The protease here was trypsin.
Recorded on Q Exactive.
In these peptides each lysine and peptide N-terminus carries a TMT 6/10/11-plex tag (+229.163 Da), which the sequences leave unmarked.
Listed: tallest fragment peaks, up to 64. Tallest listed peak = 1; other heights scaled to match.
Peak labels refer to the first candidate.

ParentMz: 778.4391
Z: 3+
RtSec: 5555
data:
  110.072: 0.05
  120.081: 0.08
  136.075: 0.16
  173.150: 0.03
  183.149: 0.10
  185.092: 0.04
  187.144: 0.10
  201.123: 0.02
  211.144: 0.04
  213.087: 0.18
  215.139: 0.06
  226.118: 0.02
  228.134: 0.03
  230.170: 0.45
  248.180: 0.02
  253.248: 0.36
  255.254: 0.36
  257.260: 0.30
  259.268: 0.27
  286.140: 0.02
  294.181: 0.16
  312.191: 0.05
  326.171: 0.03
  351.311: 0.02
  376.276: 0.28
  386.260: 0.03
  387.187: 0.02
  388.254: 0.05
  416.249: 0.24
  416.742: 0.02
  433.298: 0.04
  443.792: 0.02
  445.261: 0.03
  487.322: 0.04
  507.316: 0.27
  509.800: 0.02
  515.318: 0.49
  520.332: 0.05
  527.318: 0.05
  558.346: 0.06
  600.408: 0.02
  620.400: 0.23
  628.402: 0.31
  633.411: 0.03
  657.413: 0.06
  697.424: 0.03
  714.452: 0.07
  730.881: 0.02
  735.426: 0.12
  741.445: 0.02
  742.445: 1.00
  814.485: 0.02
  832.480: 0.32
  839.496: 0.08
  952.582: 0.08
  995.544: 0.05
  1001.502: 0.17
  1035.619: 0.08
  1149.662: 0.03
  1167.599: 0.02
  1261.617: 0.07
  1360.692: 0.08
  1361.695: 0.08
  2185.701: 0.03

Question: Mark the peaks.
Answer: 136.075 imm. Y | 183.149 PL-CO internal | 185.092 PD-CO internal | 187.144 LT-CO internal | 211.144 PL internal | 213.087 PD internal | 215.139 LT internal | 228.134 IN internal | 230.170 whole tag | 286.140 LGD internal | 294.181 PLT-H2O internal | 312.191 PLT internal | 326.171 PDI internal | 376.276 y1 | 387.187 TLGD internal | 388.254 a1 | 416.249 b1 | 416.742 y5^2 | 487.322 a2 | 507.316 y2 | 515.318 b2 | 600.408 a3 | 620.400 y3 | 628.402 b3 | 714.452 a4 | 735.426 y4 | 742.445 b4 | 832.480 y5 | 839.496 b5 | 952.582 b6 | 995.544 y6 | 1035.619 b7-H2O | 1167.599 y8

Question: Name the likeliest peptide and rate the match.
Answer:
- WVINPLTLGDYPDIMK (0.99)

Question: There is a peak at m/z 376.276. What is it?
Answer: The peak at m/z 376.276 is assigned to y1, which represents the last residue (K), charge 1+.